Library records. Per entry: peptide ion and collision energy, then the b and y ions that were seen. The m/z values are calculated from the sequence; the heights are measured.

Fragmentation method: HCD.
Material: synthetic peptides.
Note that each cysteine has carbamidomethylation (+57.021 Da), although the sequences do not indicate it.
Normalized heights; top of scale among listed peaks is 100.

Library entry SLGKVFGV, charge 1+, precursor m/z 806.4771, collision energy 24
201.123	1.0 <b2>
386.240	28.0 <b4>
421.245	2.0 <y4>
485.308	100.0 <b5>
549.340	3.0 <y5>
606.361	15.0 <y6>
632.377	70.0 <b6>
689.398	28.0 <b7>

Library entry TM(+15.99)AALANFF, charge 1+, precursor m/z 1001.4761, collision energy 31
249.090	32.0 <b2>
313.155	11.0 <y2>
320.127	82.0 <b3>
391.165	100.0 <b4>
504.249	33.0 <b5>
575.286	15.0 <b6>
689.329	8.0 <b7>
836.397	6.0 <b8>

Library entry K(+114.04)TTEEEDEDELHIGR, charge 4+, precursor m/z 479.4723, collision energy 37
175.119	37.0 <y1>
232.140	72.0 <y2>
241.645	33.0 <y4 2+>
298.187	15.0 <y5 2+>
344.193	12.0 <b2>
345.224	73.0 <y3>
362.709	7.0 <y6 2+>
420.222	21.0 <y7 2+>
445.241	16.0 <b3>
482.283	100.0 <y4>
484.743	9.0 <y8 2+>
542.257	17.0 <y9 2+>
574.283	18.0 <b4>
595.367	43.0 <y5>
606.778	3.0 <y10 2+>
703.326	11.0 <b5>
724.410	23.0 <y6>
839.437	27.0 <y7>
968.480	7.0 <y8>
1083.506	7.0 <y9>

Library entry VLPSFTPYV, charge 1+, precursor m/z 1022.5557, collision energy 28
213.160	6.0 <b2>
281.150	12.0 <y2>
310.213	2.0 <b3>
378.202	100.0 <y3>
397.245	2.0 <b4>
479.250	43.0 <y4>
544.313	8.0 <b5>
626.318	3.0 <y5>
645.361	47.0 <b6>
742.413	2.0 <b7>
810.403	90.0 <y7>
905.477	4.0 <b8>
923.487	5.0 <y8>

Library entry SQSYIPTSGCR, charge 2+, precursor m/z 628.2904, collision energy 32
175.119	3.0 <y1>
216.098	23.0 <b2>
303.130	9.0 <b3>
339.155	3.0 <y6 2+>
392.171	2.0 <y3>
466.193	4.0 <b4>
479.203	2.0 <y4>
579.277	2.0 <b5>
580.251	3.0 <y5>
677.304	100.0 <y6>
790.388	13.0 <y7>
953.451	8.0 <y8>
1040.483	24.0 <y9>

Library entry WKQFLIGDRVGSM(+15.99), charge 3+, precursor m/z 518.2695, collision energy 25
166.053	8.0 <y1>
253.085	4.0 <y2>
295.658	2.0 <b4 2+>
310.107	3.0 <y3>
315.182	4.0 <b2>
352.200	15.0 <b5 2+>
369.166	8.0 <y7 2+>
408.742	5.0 <b6 2+>
409.175	2.0 <y4>
425.708	19.0 <y8 2+>
443.240	2.0 <b3>
565.276	3.0 <y5>
572.817	5.0 <b9 2+>
590.309	11.0 <b4>
622.351	6.0 <b10 2+>
650.862	5.0 <b11 2+>
680.303	10.0 <y6>
683.861	5.0 <y12 2+>
694.378	7.0 <b12 2+>
703.393	44.0 <b5>
737.325	100.0 <y7>
816.477	4.0 <b6>
850.409	30.0 <y8>
963.493	2.0 <y9>

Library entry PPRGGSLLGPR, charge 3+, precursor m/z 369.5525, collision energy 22
165.100	1.0 <y3 2+>
175.119	2.0 <y1>
221.642	5.0 <y4 2+>
272.172	4.0 <y2>
276.648	3.0 <b6 2+>
329.193	32.0 <y3>
333.190	11.0 <b7 2+>
389.732	6.0 <b8 2+>
442.277	22.0 <y4>
456.772	1.0 <y9 2+>
505.299	100.0 <y10 2+>
552.289	4.0 <b6>
665.373	16.0 <b7>

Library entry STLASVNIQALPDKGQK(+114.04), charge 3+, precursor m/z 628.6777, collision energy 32
189.087	22.0 <b2>
261.156	16.0 <y1>
302.171	8.0 <b3>
373.208	6.0 <b4>
389.214	3.0 <y2>
393.709	11.0 <y6 2+>
446.236	11.0 <y3>
450.251	2.0 <y7 2+>
460.240	1.0 <b5>
549.799	1.0 <y9 2+>
559.309	1.0 <b6>
574.331	13.0 <y4>
606.341	1.0 <y10 2+>
663.362	2.0 <y11 2+>
673.352	6.0 <b7>
689.358	5.0 <y5>
756.412	1.0 <y13 2+>
786.410	100.0 <y6>
791.931	2.0 <y14 2+>
899.495	19.0 <y7>
914.494	1.0 <b9>
970.532	17.0 <y8>
985.531	2.0 <b10>
1098.590	8.0 <y9>
1211.674	4.0 <y10>
1325.717	2.0 <y11>

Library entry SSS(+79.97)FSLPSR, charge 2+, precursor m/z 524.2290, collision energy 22
175.071	21.0 <b2>
175.119	4.0 <y1>
262.151	4.0 <y2>
342.070	8.0 <b3>
359.204	100.0 <y3>
437.197	3.0 <y7 2+>
472.288	29.0 <y4>
480.713	4.0 <y8 2+>
559.320	60.0 <y5>
576.170	6.0 <b5>
689.254	3.0 <b6>
706.388	27.0 <y6>
873.387	26.0 <y7>

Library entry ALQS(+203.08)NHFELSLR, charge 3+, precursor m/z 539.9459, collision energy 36
175.119	43.0 <y1>
185.128	51.0 <b2>
288.203	8.0 <y2>
313.187	15.0 <b3>
375.235	26.0 <y3>
451.248	34.0 <y7 2+>
488.319	60.0 <y4>
508.270	10.0 <y8 2+>
617.362	46.0 <y5>
764.430	100.0 <y6>
901.489	84.0 <y7>
1015.532	33.0 <y8>

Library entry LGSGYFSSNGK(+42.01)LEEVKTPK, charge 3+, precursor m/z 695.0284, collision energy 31
147.113	20.0 <y1>
171.113	31.0 <b2>
244.166	51.0 <y2>
258.145	6.0 <b3>
315.166	6.0 <b4>
345.213	27.0 <y3>
472.277	4.0 <y8 2+>
473.308	13.0 <y4>
572.377	6.0 <y5>
585.840	5.0 <y10 2+>
642.862	17.0 <y11 2+>
686.378	33.0 <y12 2+>
701.419	7.0 <y6>
729.894	58.0 <y13 2+>
803.428	100.0 <y14 2+>
830.462	30.0 <y7>
884.959	22.0 <y15 2+>
913.470	25.0 <y16 2+>
943.546	37.0 <y8>
956.986	32.0 <y17 2+>
970.427	5.0 <b10>
985.497	42.0 <y18 2+>
1113.651	12.0 <y9>
1140.532	6.0 <b11>
1170.673	14.0 <y10>
1371.748	5.0 <y12>

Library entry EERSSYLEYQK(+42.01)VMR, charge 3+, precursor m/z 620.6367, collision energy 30
175.119	30.0 <y1>
259.092	1.0 <b2>
288.170	7.0 <y4 2+>
306.159	39.0 <y2>
352.200	9.0 <y5 2+>
376.664	4.0 <b6 2+>
405.228	47.0 <y3>
415.194	5.0 <b3>
433.206	4.0 <b7 2+>
433.731	28.0 <y6 2+>
497.727	4.0 <b8 2+>
502.226	1.0 <b4>
575.333	97.0 <y4>
579.259	1.0 <b9 2+>
589.258	11.0 <b5>
703.392	83.0 <y5>
728.341	9.0 <b11 2+>
752.321	88.0 <b6>
865.405	53.0 <b7>
866.455	100.0 <y6>
994.448	88.0 <b8>
1108.582	3.0 <y8>
1157.511	11.0 <b9>
1285.570	6.0 <b10>

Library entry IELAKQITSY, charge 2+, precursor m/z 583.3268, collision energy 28
182.081	43.0 <y1>
243.134	100.0 <b2>
269.113	69.0 <y2>
356.218	17.0 <b3>
370.161	12.0 <y3>
398.750	2.0 <b7 2+>
427.255	9.0 <b4>
449.274	5.0 <b8 2+>
462.263	7.0 <y8 2+>
492.790	4.0 <b9 2+>
555.350	5.0 <b5>
611.304	4.0 <y5>
683.409	16.0 <b6>
739.398	21.0 <y6>
796.493	26.0 <b7>
810.436	37.0 <y7>
897.540	33.0 <b8>
923.520	100.0 <y8>
984.572	15.0 <b9>
1052.562	23.0 <y9>